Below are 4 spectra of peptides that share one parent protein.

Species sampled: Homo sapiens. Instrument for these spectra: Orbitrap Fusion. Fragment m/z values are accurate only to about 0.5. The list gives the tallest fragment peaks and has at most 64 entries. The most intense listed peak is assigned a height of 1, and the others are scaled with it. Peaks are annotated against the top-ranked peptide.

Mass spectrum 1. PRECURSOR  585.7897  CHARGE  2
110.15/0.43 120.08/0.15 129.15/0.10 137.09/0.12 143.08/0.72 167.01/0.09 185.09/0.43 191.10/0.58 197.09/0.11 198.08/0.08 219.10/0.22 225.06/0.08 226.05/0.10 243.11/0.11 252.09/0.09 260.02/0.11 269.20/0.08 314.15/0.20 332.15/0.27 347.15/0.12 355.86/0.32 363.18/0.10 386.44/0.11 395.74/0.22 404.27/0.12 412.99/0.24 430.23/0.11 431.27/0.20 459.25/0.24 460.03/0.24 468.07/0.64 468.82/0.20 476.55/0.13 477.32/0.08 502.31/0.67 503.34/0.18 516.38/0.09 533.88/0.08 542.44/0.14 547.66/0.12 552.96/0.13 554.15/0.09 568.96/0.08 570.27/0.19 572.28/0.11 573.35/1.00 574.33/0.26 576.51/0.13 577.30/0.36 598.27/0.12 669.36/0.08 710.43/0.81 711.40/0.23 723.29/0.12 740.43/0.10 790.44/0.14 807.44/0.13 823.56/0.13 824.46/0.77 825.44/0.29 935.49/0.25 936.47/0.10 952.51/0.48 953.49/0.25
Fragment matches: {"immonium H": 110.15, "immonium F": 120.08, "y1": 185.09, "a2": 191.10, "b2": 219.10, "y2-H2O": 314.15, "y2": 332.15, "b3": 347.15, "y6^2": 355.86, "y3": 431.27, "y4": 502.31, "y4 13C": 503.34, "y9-NH3^2": 533.88, "y9^2": 542.44, "a5": 570.27, "y5": 573.35, "y5 13C": 574.33, "b5": 598.27, "b6": 669.36, "y6": 710.43, "y6 13C": 711.40, "b7-NH3": 723.29, "b7": 740.43, "y7-NH3": 807.44, "y7": 824.46, "y7 13C": 825.44, "y8-NH3": 935.49, "y8-NH3 13C": 936.47, "y8": 952.51, "y8 13C": 953.49}
Proposed sequence: SMQNHAAVFR(+10) (confident, 99%)

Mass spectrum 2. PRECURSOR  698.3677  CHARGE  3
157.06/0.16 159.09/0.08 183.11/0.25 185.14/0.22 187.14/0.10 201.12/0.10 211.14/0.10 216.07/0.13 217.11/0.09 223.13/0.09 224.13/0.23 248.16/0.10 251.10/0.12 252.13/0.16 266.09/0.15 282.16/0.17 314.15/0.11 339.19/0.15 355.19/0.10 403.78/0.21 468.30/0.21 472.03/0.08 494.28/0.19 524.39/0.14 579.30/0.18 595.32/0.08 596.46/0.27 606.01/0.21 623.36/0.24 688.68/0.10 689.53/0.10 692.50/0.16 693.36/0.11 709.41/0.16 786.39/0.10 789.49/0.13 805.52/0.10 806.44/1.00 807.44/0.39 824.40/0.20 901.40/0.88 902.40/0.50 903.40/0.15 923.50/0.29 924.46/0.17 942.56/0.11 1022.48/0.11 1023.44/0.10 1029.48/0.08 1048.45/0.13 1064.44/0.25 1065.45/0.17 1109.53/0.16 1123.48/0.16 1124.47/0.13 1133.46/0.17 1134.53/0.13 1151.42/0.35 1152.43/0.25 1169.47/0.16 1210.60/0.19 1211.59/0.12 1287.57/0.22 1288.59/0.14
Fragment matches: {"b2 or y2-NH3": 266.09, "y6^2": 355.19, "y7^2": 403.78, "y4": 468.30, "y8^2": 472.03, "b4": 494.28, "y5-NH3": 579.30, "a5": 595.32, "b5": 623.36, "y6": 709.41, "b6": 786.39, "y7": 806.44, "y7 13C": 807.44, "b7": 901.40, "b7 13C": 902.40, "y8": 942.56, "y9": 1029.48, "b8": 1064.44, "b8 13C": 1065.45, "b9-H2O": 1133.46, "b9-H2O 13C": 1134.53, "b9": 1151.42, "b9 13C": 1152.43, "b10": 1287.57, "b10 13C": 1288.59}
Proposed sequence: VR(+10)IDEYDYSK(+8)PIQGQQK(+8) (confident, 99%)

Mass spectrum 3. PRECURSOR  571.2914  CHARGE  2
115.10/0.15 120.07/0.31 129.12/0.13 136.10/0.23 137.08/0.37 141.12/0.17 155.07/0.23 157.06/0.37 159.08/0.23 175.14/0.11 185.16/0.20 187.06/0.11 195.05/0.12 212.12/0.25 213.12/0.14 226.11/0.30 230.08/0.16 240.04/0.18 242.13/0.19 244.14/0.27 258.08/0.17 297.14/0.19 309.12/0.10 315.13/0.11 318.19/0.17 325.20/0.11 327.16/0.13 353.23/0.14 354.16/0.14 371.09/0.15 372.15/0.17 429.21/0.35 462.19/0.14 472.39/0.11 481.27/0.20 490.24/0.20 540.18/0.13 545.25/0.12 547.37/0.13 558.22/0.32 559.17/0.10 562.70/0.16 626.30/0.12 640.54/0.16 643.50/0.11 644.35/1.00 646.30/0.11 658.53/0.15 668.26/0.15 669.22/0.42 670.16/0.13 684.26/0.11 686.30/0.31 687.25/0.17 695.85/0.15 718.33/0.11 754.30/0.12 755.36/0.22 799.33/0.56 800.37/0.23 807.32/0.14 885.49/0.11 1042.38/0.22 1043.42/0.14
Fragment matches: {"a2": 129.12, "y1-H2O": 137.08, "y1": 155.07, "b2": 157.06, "y2-NH3": 195.05, "y2": 212.12, "b3-H2O": 226.11, "b3": 244.14, "a4": 315.13, "b4-H2O": 325.20, "y3": 372.15, "y4": 429.21, "y5-H2O": 540.18, "y5": 558.22, "y5 13C": 559.17, "y6-H2O": 668.26, "y6-NH3": 669.22, "y6-NH3 13C": 670.16, "y6": 686.30, "y6 13C": 687.25, "y7": 799.33, "y7 13C": 800.37, "y10": 1042.38, "y10 13C": 1043.42}
Proposed sequence: VGSVLQEGC(cam)GK(+8) (confident, 99%)

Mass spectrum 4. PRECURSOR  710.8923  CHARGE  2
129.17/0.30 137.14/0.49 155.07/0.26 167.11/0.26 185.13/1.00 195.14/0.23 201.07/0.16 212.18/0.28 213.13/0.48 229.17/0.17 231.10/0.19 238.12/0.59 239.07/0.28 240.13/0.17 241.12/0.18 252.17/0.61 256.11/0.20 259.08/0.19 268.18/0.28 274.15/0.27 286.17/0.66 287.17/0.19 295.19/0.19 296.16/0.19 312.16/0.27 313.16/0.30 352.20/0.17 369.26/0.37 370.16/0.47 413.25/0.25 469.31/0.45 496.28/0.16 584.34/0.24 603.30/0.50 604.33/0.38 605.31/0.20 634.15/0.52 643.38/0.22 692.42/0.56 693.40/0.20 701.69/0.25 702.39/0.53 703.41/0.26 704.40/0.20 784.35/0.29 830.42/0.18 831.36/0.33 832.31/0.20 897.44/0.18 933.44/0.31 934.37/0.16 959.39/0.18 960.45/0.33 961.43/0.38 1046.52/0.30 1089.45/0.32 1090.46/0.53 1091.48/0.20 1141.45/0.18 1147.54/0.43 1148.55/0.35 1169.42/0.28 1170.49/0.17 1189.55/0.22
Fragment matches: {"y1-H2O": 137.14, "y1": 155.07, "y2-NH3": 195.14, "y2": 212.18, "b2-H2O": 256.11, "b2": 274.15, "y3-H2O": 295.19, "y3": 313.16, "y4-H2O": 352.20, "y4": 370.16, "y5": 469.31, "y6": 584.34, "y9": 933.44, "y9 13C": 934.37, "y10": 1046.52, "y11": 1147.54, "y11 13C": 1148.55}
Proposed sequence: K(+8)HTLSYVDVGTGK(+8) (confident, 99%)

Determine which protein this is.
Succinate dehydrogenase [ubiquinone] flavoprotein subunit, mitochondrial (SDHA, P31040).

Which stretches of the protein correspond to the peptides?
SMQNHAAVFR (518-527), VGSVLQEGCGK (528-538), VRIDEYDYSKPIQGQQK (599-615), KHTLSYVDVGTGK (624-636).

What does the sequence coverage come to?
Of 664 residues, they cover 51 (8%).